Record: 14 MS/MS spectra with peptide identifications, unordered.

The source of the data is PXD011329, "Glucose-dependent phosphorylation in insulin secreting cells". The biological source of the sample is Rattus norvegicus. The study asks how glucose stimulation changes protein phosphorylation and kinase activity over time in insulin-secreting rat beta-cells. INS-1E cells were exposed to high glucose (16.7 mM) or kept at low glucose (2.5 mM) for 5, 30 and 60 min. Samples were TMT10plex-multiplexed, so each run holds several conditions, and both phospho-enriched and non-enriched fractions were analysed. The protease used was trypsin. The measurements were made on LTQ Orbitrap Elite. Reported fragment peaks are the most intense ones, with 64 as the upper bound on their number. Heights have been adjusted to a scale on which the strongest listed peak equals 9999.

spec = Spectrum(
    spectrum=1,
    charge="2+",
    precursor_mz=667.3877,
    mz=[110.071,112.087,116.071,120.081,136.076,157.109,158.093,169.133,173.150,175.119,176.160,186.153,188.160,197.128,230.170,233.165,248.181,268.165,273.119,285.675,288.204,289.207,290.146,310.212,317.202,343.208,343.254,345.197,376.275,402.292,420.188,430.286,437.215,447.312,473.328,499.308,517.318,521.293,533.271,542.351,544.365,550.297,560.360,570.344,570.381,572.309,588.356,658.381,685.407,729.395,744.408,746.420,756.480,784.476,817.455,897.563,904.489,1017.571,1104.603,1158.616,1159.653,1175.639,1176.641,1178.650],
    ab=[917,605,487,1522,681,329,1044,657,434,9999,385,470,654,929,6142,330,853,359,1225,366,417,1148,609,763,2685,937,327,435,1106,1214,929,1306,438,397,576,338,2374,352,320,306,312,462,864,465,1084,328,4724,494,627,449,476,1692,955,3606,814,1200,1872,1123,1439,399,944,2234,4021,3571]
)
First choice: [TMT6plex]-SISAPVIFDR
Match probability: 0.99
Not ruled out: none in contention
Peak annotations: 175.119 y1, 290.146 y2, 437.215 y3, 550.297 y4, 746.420 y6, 817.455 y7, 904.489 y8, 1017.571 y9, 317.202 b1, 430.286 b2, 517.318 b3, 588.356 b4, 685.407 b5, 784.476 b6, 897.563 b7, 1159.653 b9, 157.109 y1-H2O, 158.093 y1-NH3, 273.119 y2-NH3, 420.188 y3-NH3, 533.271 y4-NH3, 729.395 y6-NH3, 499.308 b3-H2O, 570.344 b4-H2O, 289.207 a1, 402.292 a2, 560.360 a4, 756.480 a6, 658.381 prec-H2O^2, 169.133 int. PV-CO, 197.128 int. PV, 268.165 int. APV, 310.212 int. PVI, 572.309 int. PVIFD, 112.087 immonium R-NH3, 120.081 immonium F, 230.170 cleaved tag

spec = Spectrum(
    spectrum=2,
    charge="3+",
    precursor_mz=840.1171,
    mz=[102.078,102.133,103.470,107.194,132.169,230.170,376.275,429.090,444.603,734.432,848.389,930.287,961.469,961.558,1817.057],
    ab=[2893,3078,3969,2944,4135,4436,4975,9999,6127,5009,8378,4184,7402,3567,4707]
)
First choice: [TMT6plex]-SAQGC[Carbamidomethyl]DLLQNLQNITEGAK[TMT6plex]
Match probability: 0.90
Not ruled out: none in contention
Peak annotations: 376.275 y1, 734.432 y5, 961.558 y7, 848.389 b6, 961.469 b7, 230.170 cleaved tag

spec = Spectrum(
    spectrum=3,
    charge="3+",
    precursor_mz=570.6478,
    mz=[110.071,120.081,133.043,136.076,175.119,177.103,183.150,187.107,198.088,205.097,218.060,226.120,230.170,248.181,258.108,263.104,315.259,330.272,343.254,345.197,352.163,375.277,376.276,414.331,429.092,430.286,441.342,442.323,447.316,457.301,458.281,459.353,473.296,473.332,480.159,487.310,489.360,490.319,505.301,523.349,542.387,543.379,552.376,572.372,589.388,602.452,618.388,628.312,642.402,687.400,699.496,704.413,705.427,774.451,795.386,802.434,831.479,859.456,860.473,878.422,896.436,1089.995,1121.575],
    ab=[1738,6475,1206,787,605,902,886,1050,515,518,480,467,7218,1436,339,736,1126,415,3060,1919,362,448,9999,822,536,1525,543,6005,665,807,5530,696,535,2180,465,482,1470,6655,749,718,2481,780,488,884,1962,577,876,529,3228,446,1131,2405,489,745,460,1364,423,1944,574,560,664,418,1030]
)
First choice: [TMT6plex]-DIIAC[Carbamidomethyl]GFDVNK[TMT6plex]
Match probability: 0.99
Not ruled out: none in contention
Peak annotations: 376.276 y1, 490.319 y2, 589.388 y3, 704.413 y4, 345.197 b1, 458.281 b2, 642.402 b4, 802.434 b5, 859.456 b6, 473.296 y2-NH3, 430.286 a2, 177.103 int. GF-CO, 205.097 int. GF, 218.060 int. C[Carbamidomethyl]G, 263.104 int. FD, 120.081 immonium F, 133.043 immonium C(cam), 230.170 cleaved tag

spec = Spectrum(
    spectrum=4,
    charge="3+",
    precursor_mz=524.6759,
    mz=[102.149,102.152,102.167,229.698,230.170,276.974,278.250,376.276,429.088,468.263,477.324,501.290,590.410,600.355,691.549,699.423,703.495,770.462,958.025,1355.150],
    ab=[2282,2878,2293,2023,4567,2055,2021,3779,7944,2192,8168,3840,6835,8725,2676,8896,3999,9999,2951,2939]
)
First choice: [TMT6plex]-AEAVVAVLLTK[TMT6plex]
Match probability: 0.99
Not ruled out: none in contention
Peak annotations: 376.276 y1, 477.324 y2, 590.410 y3, 703.495 y4, 501.290 b3, 600.355 b4, 699.423 b5, 770.462 b6, 230.170 cleaved tag

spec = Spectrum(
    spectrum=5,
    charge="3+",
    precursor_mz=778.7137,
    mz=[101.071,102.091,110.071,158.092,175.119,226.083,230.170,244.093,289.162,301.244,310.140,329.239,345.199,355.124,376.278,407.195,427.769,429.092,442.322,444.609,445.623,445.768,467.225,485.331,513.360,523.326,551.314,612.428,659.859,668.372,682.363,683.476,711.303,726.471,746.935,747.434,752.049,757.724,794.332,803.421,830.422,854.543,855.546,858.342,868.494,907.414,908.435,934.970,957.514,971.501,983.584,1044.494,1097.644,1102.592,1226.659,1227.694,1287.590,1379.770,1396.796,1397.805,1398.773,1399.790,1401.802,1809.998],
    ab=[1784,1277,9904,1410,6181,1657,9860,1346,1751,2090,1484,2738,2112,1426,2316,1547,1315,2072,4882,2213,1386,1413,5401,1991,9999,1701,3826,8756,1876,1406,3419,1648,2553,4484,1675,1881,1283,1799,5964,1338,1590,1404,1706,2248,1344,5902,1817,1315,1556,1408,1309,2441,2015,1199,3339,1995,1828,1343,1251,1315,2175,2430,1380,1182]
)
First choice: [TMT6plex]-VLAVNQENEHLM[Oxidation]EDYER
Match probability: 0.99
Not ruled out: none in contention
Peak annotations: 175.119 y1, 467.225 y3, 711.303 y5, 329.239 b1, 442.322 b2, 513.360 b3, 612.428 b4, 726.471 b5, 983.584 b7, 1226.659 b9, 682.363 b10^2, 158.092 y1-NH3, 794.332 y6-CH4SO, 907.414 y7-CH4SO, 803.421 b12-H2O^2, 301.244 a1, 226.083 int. EN-H2O, 244.093 int. EN, 101.071 immonium Q, 110.071 immonium H, 230.170 cleaved tag

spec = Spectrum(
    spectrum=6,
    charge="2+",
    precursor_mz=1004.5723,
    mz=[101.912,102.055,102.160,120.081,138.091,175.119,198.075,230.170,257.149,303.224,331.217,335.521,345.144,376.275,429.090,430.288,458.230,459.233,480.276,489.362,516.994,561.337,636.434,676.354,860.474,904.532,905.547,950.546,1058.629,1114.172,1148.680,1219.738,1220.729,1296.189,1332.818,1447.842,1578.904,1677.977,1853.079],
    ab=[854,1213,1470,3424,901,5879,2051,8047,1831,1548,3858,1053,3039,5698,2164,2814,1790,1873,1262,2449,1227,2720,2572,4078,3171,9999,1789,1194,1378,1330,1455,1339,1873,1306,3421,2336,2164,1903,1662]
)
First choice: [TMT6plex]-TVMDLAVVLFETATLR
Match probability: 0.90
Not ruled out: none in contention
Peak annotations: 175.119 y1, 950.546 y8, 1148.680 y10, 1332.818 y12, 1447.842 y13, 331.217 b1, 430.288 b2, 561.337 b3, 676.354 b4, 860.474 b6, 1058.629 b8, 303.224 a1, 459.233 int. VMDL, 102.055 immonium E, 120.081 immonium F, 230.170 cleaved tag

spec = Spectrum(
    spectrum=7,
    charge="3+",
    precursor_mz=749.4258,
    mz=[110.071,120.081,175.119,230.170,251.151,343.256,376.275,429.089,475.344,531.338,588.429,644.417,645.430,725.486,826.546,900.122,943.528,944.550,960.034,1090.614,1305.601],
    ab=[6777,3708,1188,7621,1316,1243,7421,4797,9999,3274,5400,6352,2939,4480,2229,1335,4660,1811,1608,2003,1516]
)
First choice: [TMT6plex]-LSTLPSDFC[Carbamidomethyl]GLTHLVK[TMT6plex]
Match probability: 0.99
Not ruled out: none in contention
Peak annotations: 376.275 y1, 475.344 y2, 588.429 y3, 725.486 y4, 826.546 y5, 343.256 b1, 531.338 b3, 644.417 b4, 943.528 b7, 1090.614 b8, 251.151 int. HL, 110.071 immonium H, 120.081 immonium F, 230.170 cleaved tag

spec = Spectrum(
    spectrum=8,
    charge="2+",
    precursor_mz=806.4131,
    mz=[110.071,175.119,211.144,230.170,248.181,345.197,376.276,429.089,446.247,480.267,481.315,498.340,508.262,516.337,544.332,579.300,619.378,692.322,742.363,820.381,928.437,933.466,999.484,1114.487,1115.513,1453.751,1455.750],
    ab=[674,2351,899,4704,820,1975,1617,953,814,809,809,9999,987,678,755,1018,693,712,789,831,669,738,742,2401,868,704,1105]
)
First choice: [TMT6plex]-DYAYGEADPLIR
Match probability: 0.99
Not ruled out: none in contention
Peak annotations: 175.119 y1, 498.340 y4, 345.197 b1, 508.262 b2, 579.300 b3, 742.363 b4, 928.437 b6, 1114.487 b8, 481.315 y4-NH3, 480.267 a2, 211.144 int. PL, 230.170 cleaved tag

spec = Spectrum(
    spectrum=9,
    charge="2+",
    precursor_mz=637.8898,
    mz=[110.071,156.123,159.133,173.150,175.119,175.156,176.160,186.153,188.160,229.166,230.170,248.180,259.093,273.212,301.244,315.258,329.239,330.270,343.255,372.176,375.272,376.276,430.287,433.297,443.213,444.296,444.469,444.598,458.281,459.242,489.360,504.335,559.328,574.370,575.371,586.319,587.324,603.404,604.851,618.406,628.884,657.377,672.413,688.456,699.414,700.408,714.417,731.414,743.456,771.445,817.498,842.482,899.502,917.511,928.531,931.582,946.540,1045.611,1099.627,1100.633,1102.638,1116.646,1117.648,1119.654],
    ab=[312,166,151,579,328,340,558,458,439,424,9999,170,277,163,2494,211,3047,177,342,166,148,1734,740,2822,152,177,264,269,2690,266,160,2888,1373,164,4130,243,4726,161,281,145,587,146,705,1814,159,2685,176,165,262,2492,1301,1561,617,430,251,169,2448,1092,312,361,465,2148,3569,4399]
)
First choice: [TMT6plex]-VEEIAAGK[TMT6plex]
Match probability: 0.99
Not ruled out: none in contention
Peak annotations: 376.276 y1, 433.297 y2, 504.335 y3, 575.371 y4, 688.456 y5, 817.498 y6, 946.540 y7, 329.239 b1, 458.281 b2, 587.324 b3, 700.408 b4, 771.445 b5, 842.482 b6, 899.502 b7, 928.531 y7-H2O, 301.244 a1, 430.287 a2, 559.328 a3, 672.413 a4, 628.884 prec-H2O^2, 259.093 int. EE, 372.176 int. EEI, 443.213 int. EEIA, 230.170 cleaved tag

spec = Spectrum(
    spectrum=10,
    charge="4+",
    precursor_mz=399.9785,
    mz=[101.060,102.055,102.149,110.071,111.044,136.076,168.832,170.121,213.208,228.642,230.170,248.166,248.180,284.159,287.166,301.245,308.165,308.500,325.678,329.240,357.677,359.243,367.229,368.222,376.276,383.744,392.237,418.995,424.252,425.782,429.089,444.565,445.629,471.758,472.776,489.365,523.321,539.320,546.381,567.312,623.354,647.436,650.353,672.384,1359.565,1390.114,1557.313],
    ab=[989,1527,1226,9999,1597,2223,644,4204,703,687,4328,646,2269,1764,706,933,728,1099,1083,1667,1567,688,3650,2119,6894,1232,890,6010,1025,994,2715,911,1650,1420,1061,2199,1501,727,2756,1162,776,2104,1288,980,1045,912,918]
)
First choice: [TMT6plex]-HAEM[Oxidation]VHTGLK[TMT6plex]
Match probability: 0.99
Not ruled out: none in contention
Peak annotations: 376.276 y1, 489.365 y2, 546.381 y3, 647.436 y4, 367.229 b1, 567.312 b3, 284.159 b3^2, 357.677 b4^2, 359.243 y1-NH3, 383.744 y5-H2O^2, 650.353 b4-CH4SO, 539.320 a3, 102.055 immonium E, 110.071 immonium H, 230.170 cleaved tag

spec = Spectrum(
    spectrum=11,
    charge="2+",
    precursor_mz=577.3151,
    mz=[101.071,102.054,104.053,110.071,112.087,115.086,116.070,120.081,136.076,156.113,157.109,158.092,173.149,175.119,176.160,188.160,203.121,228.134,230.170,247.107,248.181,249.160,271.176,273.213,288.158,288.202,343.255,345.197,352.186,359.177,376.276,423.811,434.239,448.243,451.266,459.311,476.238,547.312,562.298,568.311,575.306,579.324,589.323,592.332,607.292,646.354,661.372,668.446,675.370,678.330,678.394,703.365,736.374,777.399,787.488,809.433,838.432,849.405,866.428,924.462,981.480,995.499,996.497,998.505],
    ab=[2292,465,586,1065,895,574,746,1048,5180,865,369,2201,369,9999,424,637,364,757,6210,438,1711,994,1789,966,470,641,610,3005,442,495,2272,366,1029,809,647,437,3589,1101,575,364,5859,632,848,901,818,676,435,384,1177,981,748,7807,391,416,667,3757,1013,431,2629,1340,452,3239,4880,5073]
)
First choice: [TMT6plex]-DMVQYLR
Match probability: 0.99
Not ruled out: none in contention
Peak annotations: 175.119 y1, 288.202 y2, 451.266 y3, 579.324 y4, 678.394 y5, 809.433 y6, 345.197 b1, 476.238 b2, 575.306 b3, 703.365 b4, 866.428 b5, 157.109 y1-H2O, 158.092 y1-NH3, 271.176 y2-NH3, 434.239 y3-NH3, 562.298 y4-NH3, 661.372 y5-NH3, 849.405 b5-NH3, 448.243 a2, 547.312 a3, 675.370 a4, 838.432 a5, 568.311 prec-H2O^2, 228.134 int. VQ, 359.177 int. MVQ, 101.071 immonium Q, 104.053 immonium M, 112.087 immonium R-NH3, 136.076 immonium Y, 230.170 cleaved tag

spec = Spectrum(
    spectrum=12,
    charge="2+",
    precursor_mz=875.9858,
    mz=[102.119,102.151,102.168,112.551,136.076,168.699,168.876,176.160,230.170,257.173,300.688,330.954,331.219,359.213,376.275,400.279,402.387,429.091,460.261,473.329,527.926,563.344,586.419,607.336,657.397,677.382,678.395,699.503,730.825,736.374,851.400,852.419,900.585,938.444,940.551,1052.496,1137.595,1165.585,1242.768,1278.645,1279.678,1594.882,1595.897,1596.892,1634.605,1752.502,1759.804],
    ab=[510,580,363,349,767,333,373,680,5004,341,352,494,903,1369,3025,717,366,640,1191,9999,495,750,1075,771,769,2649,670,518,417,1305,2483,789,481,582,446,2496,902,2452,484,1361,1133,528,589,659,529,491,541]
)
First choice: [TMT6plex]-ETFEDSNLLPK[TMT6plex]
Match probability: 0.99
Not ruled out: none in contention
Peak annotations: 376.275 y1, 473.329 y2, 586.419 y3, 699.503 y4, 900.585 y6, 359.213 b1, 460.261 b2, 607.336 b3, 736.374 b4, 851.400 b5, 938.444 b6, 1278.645 b9, 331.219 a1, 230.170 cleaved tag

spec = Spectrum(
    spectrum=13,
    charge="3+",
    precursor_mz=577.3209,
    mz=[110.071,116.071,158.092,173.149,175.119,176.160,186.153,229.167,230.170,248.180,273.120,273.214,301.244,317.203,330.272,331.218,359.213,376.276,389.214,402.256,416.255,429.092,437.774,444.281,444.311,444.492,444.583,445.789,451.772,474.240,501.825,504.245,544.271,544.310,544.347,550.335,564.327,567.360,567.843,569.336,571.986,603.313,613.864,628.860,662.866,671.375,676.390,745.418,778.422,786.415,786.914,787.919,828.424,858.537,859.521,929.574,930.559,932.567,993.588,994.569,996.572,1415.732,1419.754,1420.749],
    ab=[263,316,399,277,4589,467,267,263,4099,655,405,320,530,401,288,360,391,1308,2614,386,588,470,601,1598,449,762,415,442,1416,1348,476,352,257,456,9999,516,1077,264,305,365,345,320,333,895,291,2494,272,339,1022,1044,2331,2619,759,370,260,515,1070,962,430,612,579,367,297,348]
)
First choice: [TMT6plex]-EDK[TMT6plex]APQVDVDR
Match probability: 0.99
Not ruled out: none in contention
Peak annotations: 175.119 y1, 389.214 y3, 504.245 y4, 603.313 y5, 828.424 y7, 628.860 y9^2, 359.213 b1, 474.240 b2, 416.255 b3^2, 451.772 b4^2, 564.327 b6^2, 613.864 b7^2, 671.375 b8^2, 778.422 b10^2, 158.092 y1-NH3, 273.120 y2-NH3, 662.866 b8-NH3^2, 331.218 a1, 230.170 cleaved tag

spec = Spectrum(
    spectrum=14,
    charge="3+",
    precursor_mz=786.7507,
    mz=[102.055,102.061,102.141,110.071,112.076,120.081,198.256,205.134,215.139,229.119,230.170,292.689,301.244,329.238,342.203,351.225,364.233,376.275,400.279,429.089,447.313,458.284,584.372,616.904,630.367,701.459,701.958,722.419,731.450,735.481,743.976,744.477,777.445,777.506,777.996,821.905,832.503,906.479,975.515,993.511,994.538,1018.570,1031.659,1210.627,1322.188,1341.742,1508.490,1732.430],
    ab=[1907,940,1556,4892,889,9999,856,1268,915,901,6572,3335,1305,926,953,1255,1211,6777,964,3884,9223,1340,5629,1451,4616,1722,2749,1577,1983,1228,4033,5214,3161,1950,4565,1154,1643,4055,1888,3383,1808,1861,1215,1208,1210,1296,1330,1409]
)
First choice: [TMT6plex]-VATEFESFSLDATFHAK[TMT6plex]
Match probability: 0.99
Not ruled out: none in contention
Peak annotations: 376.275 y1, 447.313 y2, 584.372 y3, 292.689 y3^2, 731.450 y4, 832.503 y5, 1018.570 y7, 329.238 b1, 400.279 b2, 630.367 b4, 777.445 b5, 906.479 b6, 993.511 b7, 975.515 b7-H2O, 301.244 a1, 229.119 int. LD, 102.055 immonium E, 110.071 immonium H, 120.081 immonium F, 230.170 cleaved tag